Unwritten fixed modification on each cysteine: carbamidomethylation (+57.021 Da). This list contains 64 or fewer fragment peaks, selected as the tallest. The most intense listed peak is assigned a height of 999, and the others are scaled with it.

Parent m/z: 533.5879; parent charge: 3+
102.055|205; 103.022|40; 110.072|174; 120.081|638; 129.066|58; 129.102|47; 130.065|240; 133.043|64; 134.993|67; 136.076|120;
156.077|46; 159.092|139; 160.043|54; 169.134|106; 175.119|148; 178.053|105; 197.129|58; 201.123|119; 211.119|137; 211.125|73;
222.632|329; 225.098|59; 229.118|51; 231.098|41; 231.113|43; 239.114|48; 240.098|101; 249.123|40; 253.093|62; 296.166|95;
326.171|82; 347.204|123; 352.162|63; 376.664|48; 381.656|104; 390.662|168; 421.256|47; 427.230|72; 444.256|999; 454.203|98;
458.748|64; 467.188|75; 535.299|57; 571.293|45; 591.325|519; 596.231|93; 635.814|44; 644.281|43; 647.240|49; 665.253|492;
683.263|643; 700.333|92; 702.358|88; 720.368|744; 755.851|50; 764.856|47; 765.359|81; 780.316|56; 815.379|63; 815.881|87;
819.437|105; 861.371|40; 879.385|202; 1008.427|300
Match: N[Deamidated]HVDESPVEFPATR [firm, 99%]
Modifications: deamidation on N1; Matched intensity: 75%; Backbone bonds with an ion: 11 of 13; Source protein: DNA (cytosine-5)-methyltransferase 3B (DNMT3B, Q9UBC3); Location: 131-144; Organism: Homo sapiens
Ions assigned:
* 175.119 = y1 +R
* 347.204 = y3 +AT
* 444.256 = y4 +P
* 222.632 = y4 2+
* 591.325 = y5 +F
* 296.166 = y5 2+
* 720.368 = y6 +E
* 819.437 = y7 +V
* 458.748 = y8 2+ +P
* 253.093 = b2 +N[Deamidated]H
* 352.162 = b3 +V
* 467.188 = b4 +D
* 596.231 = b5 +E
* 683.263 = b6 +S
* 780.316 = b7 +P
* 390.662 = b7 2+
* 879.385 = b8 +V
* 1008.427 = b9 +E
* 427.230 = y4-NH3
* 702.358 = y6-H2O
* 665.253 = b6-H2O
* 381.656 = b7-H2O 2+
* 861.371 = b8-H2O
* 225.098 = a2
* 169.134 = int(PV-CO)
* 197.129 = int(PV)
* 201.123 = int(VE-CO)
* 229.118 = int(VE)
* 326.171 = int(PVE)
* 102.055 = imm E
* 110.072 = imm H
* 120.081 = imm F

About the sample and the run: Material from Homo sapiens was analysed. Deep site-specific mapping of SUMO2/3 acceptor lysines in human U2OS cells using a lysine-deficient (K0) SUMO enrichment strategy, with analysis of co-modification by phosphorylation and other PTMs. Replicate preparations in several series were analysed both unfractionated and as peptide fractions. Sample details: strain: U2OS; material: cells; method: Q Exactive HF; fraction: F1. enzyme=trypsin. Fragmentation was done with HCD.